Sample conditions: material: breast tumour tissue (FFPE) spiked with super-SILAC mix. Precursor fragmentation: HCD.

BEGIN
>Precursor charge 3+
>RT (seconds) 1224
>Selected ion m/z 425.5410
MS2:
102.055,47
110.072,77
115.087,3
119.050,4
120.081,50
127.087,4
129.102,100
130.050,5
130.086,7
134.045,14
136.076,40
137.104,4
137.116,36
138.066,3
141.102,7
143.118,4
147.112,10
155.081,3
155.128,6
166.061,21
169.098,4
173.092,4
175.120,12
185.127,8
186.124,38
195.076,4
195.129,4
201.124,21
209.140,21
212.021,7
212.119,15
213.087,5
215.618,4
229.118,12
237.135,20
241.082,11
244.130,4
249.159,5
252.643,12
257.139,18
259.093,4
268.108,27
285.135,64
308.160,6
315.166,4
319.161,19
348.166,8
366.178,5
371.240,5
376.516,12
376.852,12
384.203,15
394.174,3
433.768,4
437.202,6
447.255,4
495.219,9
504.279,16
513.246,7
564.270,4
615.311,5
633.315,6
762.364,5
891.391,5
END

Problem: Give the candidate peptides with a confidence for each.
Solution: FHVEEEGKGKD (confident)

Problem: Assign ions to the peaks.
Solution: y1 (134.045), y3 (319.161), y4 (447.255), y5 (504.279), y5^2 (252.643), y6 (633.315), y7 (762.364), y10^2 (564.270), y10^3 (376.516), b2 (285.135), b3 (384.203), b4 (513.246), y2-H2O (244.130), y4-NH3^2 (215.618), y6-H2O (615.311), y6-H2O^2 (308.160), y8-H2O^2 (437.202), a2 (257.139), internal EGK (315.166), internal HVE-H2O (348.166), internal HVE (366.178), internal GKGK (371.240), internal HVEE (495.219), imm. E (102.055), imm. H (110.072), imm. F (120.081), y10^3+i (376.852)